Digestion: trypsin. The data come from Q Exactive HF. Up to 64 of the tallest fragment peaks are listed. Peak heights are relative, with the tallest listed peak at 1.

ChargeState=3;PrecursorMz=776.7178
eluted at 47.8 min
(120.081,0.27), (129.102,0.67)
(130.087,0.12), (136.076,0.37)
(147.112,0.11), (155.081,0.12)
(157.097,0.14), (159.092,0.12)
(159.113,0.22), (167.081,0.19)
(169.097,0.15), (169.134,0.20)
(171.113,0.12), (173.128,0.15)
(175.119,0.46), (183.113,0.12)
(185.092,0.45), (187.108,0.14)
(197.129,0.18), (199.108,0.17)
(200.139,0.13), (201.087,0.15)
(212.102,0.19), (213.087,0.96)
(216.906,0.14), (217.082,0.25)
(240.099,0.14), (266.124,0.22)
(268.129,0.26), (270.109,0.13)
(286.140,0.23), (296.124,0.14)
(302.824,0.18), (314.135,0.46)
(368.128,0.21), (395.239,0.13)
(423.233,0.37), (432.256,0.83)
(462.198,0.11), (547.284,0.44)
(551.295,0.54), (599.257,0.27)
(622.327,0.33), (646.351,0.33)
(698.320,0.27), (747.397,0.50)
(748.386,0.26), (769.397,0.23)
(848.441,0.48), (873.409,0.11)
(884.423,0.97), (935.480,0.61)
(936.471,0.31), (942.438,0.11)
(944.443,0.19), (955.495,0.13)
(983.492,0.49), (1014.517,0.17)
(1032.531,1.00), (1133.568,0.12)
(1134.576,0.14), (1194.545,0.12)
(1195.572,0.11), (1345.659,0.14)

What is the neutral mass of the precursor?
2327.132 Da [(m/z − 1.00728) × 3].

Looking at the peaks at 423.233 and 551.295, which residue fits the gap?
The peaks are 128.062 apart, matching glutamine (Q) with residue mass 128.059.

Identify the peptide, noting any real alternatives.
SVVHQAFDVPDTPSTTVDSVAR [high]

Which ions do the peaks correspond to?
m/z 120.08: imm(F)
m/z 157.10: int PS-CO
m/z 159.11: a2+
m/z 167.08: int PS-H2O
m/z 169.10: b2-H2O+
m/z 169.13: int VP-CO
m/z 171.11: int VA
m/z 175.12: y1+
m/z 185.09: int PS
m/z 187.11: b2+
m/z 197.13: int VP
m/z 199.11: int TP
m/z 213.09: int PD
m/z 217.08: int DT
m/z 266.12: int HQ
m/z 268.13: int TPS-H2O
m/z 286.14: int TPS
m/z 296.12: int PDT-H2O
m/z 314.14: int PDT
m/z 395.24: a4+
m/z 423.23: b4+
m/z 432.26: y4+
m/z 462.20: int QAFD
m/z 547.28: y5+
m/z 551.30: b5+
m/z 622.33: b6+
m/z 646.35: y6+
m/z 747.40: y7+
m/z 769.40: b7+
m/z 848.44: y8+
m/z 884.42: b8+
m/z 935.48: y9+
m/z 955.50: a9+
m/z 983.49: b9+
m/z 1014.52: y10-H2O+
m/z 1032.53: y10+
m/z 1133.57: y11+
m/z 1134.58: y11+ 13C
m/z 1195.57: b11+
m/z 1345.66: y13+